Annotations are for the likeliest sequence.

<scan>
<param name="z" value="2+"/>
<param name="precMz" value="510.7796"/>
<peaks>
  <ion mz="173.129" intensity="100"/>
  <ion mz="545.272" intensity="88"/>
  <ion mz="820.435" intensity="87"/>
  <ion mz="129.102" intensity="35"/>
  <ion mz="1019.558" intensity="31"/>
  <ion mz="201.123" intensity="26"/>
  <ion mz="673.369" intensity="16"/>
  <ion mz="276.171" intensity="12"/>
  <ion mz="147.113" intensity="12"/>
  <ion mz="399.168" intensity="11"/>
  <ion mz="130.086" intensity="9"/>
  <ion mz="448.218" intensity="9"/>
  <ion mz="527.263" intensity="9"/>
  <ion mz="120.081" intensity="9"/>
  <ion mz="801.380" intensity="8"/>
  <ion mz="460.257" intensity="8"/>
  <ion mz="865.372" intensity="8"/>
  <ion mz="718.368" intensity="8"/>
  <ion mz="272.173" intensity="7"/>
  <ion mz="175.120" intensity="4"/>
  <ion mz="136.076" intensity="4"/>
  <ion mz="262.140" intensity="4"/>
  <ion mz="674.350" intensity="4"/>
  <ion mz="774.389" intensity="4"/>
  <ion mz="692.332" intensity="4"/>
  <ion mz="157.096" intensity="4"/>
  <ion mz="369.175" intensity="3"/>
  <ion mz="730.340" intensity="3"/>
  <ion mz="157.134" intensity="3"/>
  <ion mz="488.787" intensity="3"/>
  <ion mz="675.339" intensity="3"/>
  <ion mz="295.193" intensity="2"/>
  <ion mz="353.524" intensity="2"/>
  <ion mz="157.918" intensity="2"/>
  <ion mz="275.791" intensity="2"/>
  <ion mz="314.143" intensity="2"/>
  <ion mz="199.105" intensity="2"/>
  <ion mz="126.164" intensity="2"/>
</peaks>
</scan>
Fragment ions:
120.081	imm(F)
129.102	y1-H2O
130.086	y1-NH3
147.113	y1
173.129	a2
201.123	b2
262.140	y2
276.171	internal FK
399.168	internal PWD
448.218	y3
460.257	y7 2+
527.263	y4-H2O
545.272	y4
673.369	y5
820.435	y6
Top candidate: TVFKPWDK, probability 99%
Calculated monoisotopic mass: 1019.5440 Da | Intensity explained: 79% | Bonds covered: 7 of 7 | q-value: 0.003 | Observed mass: 1019.545 Da | Order not shown by the fragments: none

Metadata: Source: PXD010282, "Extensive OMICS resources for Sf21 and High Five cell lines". The study's record names Spodoptera frugiperda and Trichoplusia ni. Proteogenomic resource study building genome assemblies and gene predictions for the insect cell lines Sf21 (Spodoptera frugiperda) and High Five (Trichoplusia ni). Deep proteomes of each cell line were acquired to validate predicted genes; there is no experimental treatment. Sample details: strain: High Five; material: cells; extract: tryptic peptides, high pH reversed-phase prefractionated; method: MaxQuant Andromeda peak list, HCD FTMS. Proteolysis: trypsin. Fragment m/z values are singly charged equivalents where a charge could be assigned, and as recorded otherwise.